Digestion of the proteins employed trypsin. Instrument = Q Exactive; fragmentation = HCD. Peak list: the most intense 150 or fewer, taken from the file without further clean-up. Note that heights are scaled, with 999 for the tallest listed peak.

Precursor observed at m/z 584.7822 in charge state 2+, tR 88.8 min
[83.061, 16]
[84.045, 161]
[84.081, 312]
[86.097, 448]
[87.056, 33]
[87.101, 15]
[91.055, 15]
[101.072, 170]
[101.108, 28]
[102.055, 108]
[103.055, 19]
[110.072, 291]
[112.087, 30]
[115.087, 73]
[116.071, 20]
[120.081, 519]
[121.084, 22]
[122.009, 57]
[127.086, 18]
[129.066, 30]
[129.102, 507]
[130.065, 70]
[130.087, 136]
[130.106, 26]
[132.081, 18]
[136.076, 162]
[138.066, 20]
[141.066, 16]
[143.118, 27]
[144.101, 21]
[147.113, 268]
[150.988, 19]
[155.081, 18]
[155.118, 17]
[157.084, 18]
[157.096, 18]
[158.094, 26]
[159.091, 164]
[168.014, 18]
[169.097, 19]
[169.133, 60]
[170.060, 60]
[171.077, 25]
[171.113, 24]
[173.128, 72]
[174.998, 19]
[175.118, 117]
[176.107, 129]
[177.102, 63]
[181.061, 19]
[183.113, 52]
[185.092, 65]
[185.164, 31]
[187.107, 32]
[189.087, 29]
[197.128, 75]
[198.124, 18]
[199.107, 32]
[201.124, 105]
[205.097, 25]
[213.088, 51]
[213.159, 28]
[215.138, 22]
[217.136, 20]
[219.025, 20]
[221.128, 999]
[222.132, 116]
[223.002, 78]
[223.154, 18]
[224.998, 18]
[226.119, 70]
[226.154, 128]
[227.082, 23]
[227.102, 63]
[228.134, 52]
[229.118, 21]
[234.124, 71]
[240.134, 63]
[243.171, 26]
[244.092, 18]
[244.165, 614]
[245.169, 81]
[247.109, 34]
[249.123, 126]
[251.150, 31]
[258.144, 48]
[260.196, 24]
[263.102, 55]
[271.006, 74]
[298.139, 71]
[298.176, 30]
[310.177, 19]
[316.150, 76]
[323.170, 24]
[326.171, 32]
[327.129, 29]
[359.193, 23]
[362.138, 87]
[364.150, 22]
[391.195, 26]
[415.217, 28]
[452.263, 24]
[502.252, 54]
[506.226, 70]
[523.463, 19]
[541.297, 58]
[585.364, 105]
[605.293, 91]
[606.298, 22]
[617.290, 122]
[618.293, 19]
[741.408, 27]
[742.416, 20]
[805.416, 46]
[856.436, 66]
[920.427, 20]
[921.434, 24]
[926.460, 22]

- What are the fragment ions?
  {"147.113": "y1", "244.165": "y2", "359.193": "y3", "506.226": "y4", "605.293": "y5", "805.416": "y7", "920.427": "y8", "249.123": "b2", "364.150": "b3", "129.102": "y1-18", "130.087": "y1-17", "226.154": "y2-18", "541.297": "y5-64", "741.408": "y7-64", "856.436": "y8-64", "221.128": "a2", "298.139": "int DSI-18", "316.150": "int DSI", "362.138": "int VM[+15.9949]D", "415.217": "int DSIV", "84.081": "imm(K-17)", "86.097": "imm(L/I)", "101.108": "imm(K)", "120.081": "imm(F)", "87.101": "imm(L/I) 13C", "121.084": "imm(F) 13C", "130.106": "y1-18 13C", "222.132": "a2 13C", "245.169": "y2 13C", "606.298": "y5 13C", "742.416": "y7-64 13C"}

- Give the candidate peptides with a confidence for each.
  TFDSIVM[+15.9949]DPK
Certainty: 0.99
Competing matches: none in contention

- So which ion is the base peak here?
  Identity of m/z 221.128: a2 - the first 2 residues (TF), charge 1+, minus CO.